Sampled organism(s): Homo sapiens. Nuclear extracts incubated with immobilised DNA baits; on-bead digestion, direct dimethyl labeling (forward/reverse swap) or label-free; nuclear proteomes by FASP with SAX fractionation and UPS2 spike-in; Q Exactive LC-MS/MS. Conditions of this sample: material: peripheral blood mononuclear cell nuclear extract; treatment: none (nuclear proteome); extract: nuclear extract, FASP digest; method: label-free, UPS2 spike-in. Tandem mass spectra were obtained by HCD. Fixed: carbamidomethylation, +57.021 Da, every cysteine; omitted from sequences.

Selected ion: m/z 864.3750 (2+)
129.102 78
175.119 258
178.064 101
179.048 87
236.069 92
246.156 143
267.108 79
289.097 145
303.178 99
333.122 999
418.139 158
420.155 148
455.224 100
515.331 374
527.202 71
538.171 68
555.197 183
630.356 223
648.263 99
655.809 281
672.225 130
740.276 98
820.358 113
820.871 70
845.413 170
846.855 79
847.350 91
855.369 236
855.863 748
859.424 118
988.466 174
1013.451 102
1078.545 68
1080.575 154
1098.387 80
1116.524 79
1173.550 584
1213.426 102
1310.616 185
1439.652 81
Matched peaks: 175.119 y1; 267.108 internal EH; 289.097 b2; 303.178 y2; 418.139 b3; 515.331 y4; 527.202 a4; 538.171 b4-NH3; 555.197 b4; 630.356 y5; 655.809 y11²⁺; 740.276 b6; 855.369 p-H2O²⁺; 855.863 p-NH3²⁺; 859.424 y7; 988.466 y8; 1098.387 b9; 1116.524 y9; 1173.550 y10; 1213.426 b10; 1310.616 y11; 1439.652 y12
Ranking:
1. CQEHGQENDDLVQR (very high)
Modified residues: only the fixed ones | Chemical formula: C67H106N24O28S | Precursor error: +1.5 ppm | Bonds covered: 10 of 13 | Organism: Homo sapiens | Neutral mass: 1726.735 Da | Residues the ladder does not order: C1-Q2, N8-D9, L11-V12